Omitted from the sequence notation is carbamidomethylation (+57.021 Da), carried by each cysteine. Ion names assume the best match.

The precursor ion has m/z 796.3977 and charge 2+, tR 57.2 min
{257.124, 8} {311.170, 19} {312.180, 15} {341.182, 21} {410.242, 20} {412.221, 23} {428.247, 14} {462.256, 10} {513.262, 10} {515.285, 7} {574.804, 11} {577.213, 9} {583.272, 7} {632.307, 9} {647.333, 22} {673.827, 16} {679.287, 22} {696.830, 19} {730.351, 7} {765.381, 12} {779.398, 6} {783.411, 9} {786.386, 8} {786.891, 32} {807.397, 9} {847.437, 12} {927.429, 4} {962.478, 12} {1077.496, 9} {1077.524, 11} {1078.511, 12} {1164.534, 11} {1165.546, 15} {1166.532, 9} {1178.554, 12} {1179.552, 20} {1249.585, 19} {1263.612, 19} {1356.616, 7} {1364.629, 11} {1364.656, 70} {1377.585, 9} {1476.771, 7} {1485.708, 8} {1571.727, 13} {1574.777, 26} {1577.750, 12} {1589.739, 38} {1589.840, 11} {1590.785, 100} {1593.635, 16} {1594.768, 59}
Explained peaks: {"y4": 462.256, "y6": 647.333, "y8": 847.437, "y9": 962.478, "y10": 1077.496, "y11": 1164.534, "y12": 1263.612, "y12^2": 632.307, "y13": 1364.656, "b4": 428.247, "b5": 515.285, "y13-H2O^2": 673.827, "b3-H2O": 311.170, "b4-H2O": 410.242, "b9-H2O": 927.429, "y11 isotope": 1165.546}
Interpretation: NITVSDDTVANTVDK (confidence 99%)
Mods: none; Formula: C65H110N18O28; Calculated mass: 1590.7737 Da; Precursor error: +4.5 ppm; Intensity explained: 30%; Measured neutral mass: 1590.781 Da; Residues the ladder does not order: N1-I2, T8-V9, A10-N11, T12-K15

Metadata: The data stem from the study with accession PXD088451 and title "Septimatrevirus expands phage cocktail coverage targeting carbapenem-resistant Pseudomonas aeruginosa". Peptides were generated by digestion with trypsin. Run on timsTOF HT.